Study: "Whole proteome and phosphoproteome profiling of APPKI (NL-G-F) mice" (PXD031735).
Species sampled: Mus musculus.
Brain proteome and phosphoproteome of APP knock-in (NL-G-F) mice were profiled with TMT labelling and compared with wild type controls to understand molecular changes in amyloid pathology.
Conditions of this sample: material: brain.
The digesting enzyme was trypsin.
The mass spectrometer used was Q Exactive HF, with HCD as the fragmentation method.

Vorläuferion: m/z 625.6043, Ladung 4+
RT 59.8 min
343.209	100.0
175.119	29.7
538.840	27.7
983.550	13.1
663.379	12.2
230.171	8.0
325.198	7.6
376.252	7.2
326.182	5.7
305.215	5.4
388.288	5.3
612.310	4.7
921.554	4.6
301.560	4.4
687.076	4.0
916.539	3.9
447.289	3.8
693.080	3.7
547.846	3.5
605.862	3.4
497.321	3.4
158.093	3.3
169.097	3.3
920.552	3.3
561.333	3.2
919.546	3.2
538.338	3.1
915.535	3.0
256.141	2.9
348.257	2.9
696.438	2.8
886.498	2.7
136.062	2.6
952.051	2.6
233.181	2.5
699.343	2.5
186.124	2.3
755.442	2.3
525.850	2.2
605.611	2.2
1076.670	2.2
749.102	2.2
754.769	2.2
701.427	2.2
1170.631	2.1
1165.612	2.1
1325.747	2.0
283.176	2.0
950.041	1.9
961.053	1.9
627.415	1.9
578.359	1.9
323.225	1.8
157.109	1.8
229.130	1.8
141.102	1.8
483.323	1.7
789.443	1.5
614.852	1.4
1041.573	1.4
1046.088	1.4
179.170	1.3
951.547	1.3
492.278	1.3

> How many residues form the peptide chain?
15 amino acid residues.

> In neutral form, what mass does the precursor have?
With 1.00728 as the proton mass, (m/z − 1.00728) × 4 = 2498.388 Da.

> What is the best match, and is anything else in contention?
- [TMTpro]-AANK[TMTpro]T[Phospho]PPK[TMTpro]SPGDPAR	0.99

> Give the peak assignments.
175.119 (y1) | 343.209 (y3) | 612.310 (y6) | 699.343 (y7) | 614.852 (y9++) | 1325.747 (y10) | 663.379 (y10++) | 376.252 (b1) | 447.289 (b2) | 561.333 (b3) | 497.321 (b4++) | 157.109 (y1-H2O) | 158.093 (y1-NH3) | 229.130 (y2-NH3) | 325.198 (y3-H2O) | 326.182 (y3-NH3) | 1076.670 (b5-H3PO4) | 538.840 (b5-H3PO4++) | 348.257 (a1) | 141.102 (int(PA-CO)) | 169.097 (int(PA)) | 627.415 (int(PPK[TMTpro])) | 886.498 (int(PK[TMTpro]SPGD)) | 305.215 (whole tag)